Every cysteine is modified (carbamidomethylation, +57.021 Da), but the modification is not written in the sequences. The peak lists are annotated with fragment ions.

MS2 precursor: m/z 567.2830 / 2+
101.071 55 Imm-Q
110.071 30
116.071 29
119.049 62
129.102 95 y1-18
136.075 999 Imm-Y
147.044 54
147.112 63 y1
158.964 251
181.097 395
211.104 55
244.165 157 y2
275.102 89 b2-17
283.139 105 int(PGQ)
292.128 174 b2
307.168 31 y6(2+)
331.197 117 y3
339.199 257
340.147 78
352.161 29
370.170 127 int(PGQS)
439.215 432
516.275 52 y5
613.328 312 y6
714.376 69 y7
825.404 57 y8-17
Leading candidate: YQQTPGQSPK
Reliability: high, 99%
Modified residues: none | Monoisotopic mass: 1132.5513 Da | Mass error: +0.1 ppm | Explained intensity: 60% | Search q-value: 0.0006 | Measured neutral mass: 1132.551 Da

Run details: organism=Rattus norvegicus. Recorded for this sample: method: nanoLC-MS/MS, data-dependent acquisition, label-free. Proteins were proteolysed with trypsin.